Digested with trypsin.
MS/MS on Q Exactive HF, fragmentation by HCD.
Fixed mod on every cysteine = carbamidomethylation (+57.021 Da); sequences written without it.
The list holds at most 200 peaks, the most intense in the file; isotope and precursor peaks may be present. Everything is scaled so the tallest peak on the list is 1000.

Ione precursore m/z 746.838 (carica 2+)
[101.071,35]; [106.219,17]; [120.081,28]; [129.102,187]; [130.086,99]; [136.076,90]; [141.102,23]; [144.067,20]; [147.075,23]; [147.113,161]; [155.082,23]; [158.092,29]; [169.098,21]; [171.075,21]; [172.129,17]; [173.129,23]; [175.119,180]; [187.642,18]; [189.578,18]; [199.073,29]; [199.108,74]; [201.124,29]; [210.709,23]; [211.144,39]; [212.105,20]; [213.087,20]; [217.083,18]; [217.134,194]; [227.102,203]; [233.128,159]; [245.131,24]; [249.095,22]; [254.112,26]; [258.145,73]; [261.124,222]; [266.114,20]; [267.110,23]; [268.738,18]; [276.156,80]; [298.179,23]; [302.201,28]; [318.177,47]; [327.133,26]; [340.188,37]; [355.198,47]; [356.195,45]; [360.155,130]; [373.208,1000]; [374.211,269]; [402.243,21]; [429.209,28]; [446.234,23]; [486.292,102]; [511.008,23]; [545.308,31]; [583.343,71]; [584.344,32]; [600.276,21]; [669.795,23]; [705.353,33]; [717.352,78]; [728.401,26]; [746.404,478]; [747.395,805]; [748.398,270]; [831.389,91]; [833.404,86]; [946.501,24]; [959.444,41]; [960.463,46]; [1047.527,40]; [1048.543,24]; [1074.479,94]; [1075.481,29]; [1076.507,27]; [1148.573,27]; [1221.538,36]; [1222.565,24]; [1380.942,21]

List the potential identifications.
1) SSPFDGANGDVQGNK - secure

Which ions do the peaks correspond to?
101.071 = imm(Q), 120.081 = imm(F), 129.102 = y1-H2O, 130.086 = y1-NH3, 147.075 = a2, 147.113 = y1, 254.112 = b3-H2O, 318.177 = y3, 429.209 = y4-NH3, 446.234 = y4, 545.308 = y5, 717.352 = y7, 831.389 = y8, 959.444 = y10, 1074.479 = y11, 1075.481 = y11 isotope, 1221.538 = y12

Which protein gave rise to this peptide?
Transmembrane protein (PTTT1_LOCUS33688, A0A8J9X903), residues 161 to 175.